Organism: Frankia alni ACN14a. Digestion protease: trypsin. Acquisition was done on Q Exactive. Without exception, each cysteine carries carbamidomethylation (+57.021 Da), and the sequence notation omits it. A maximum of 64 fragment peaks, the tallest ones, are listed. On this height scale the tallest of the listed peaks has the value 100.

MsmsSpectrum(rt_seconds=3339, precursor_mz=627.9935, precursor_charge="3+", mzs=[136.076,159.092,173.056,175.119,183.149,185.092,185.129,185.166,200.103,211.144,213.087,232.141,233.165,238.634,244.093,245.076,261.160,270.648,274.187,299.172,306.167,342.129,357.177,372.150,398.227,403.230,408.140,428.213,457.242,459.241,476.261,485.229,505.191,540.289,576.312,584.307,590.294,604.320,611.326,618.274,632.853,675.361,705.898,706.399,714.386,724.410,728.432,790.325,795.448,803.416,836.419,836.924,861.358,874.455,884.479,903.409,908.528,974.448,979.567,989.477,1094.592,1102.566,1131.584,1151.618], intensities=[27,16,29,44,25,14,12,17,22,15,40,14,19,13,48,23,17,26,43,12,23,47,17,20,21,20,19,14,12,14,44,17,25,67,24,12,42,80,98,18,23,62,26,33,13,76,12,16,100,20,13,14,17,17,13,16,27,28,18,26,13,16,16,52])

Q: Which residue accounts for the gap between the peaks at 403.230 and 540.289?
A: With a residue mass of 137.059, histidine (H) matches the gap of 137.059.

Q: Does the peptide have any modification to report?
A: No.

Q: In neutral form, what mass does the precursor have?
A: 1880.959 Da, from (m/z − 1.00728) × 3.

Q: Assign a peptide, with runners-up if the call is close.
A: LPDEYLGDALALAHEVR [99%]

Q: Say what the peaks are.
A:
136.076 imm Y
173.056 int GD
175.119 y_1
183.149 a_2
185.092 int PD-CO
185.129 int AL
211.144 b_2
213.087 int PD
244.093 int GDA
245.076 int DE
270.648 y_4^2+
274.187 y_2
306.167 y_5^2+
342.129 int PDE
357.177 int LGDA
398.227 y_7^2+
403.230 y_3
408.140 int DEY
505.191 int PDEY
540.289 y_4
576.312 y_11^2+
611.326 y_5
618.274 b_5
632.853 y_12^2+
706.399 y_6-H2O
714.386 y_13^2+
724.410 y_6
795.448 y_7
836.419 y_15^2+
836.924 y_15^2+ isotope
903.409 b_8
908.528 y_8
974.448 b_9
979.567 y_9
1094.592 y_10
1151.618 y_11

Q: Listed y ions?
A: y1, y2, y3, y4, y5, y6, y7, y8, y9, y10, y11, y12, y13 and y15.

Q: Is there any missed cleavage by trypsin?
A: Missed sites: 0.